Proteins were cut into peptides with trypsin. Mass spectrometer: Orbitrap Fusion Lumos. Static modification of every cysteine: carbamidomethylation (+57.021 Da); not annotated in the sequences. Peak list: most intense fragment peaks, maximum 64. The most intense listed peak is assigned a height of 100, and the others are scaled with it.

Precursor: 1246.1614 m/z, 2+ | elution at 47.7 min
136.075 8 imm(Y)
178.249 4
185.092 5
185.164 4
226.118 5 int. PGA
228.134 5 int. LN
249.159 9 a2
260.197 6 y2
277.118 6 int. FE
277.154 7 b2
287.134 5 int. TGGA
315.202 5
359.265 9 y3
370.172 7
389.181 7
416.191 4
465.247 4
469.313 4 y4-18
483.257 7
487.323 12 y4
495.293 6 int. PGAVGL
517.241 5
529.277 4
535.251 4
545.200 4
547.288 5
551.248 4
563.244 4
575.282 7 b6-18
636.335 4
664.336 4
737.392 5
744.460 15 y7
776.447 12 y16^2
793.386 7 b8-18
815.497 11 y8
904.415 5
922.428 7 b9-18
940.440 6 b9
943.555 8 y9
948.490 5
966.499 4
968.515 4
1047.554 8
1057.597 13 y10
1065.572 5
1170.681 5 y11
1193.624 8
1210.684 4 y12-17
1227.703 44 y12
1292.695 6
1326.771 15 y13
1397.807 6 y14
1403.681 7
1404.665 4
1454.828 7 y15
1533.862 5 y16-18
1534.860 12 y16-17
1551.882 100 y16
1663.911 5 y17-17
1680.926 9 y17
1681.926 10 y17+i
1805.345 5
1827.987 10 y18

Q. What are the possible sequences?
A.
1. LYTTGGAFEPGAVGLNQAGTVQVLK [99%]

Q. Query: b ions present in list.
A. b2 and b9.

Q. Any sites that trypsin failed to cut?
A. No site was missed.

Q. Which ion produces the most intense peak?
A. The annotation at m/z 1551.882 is y16, which stands for the last 16 residues (PGAVGLNQAGTVQVLK), charge 1+.

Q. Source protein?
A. Por secretion system protein (CTM58_08000, A0A2M8TVR2), residues 243 to 267 (shared; other genes: 13).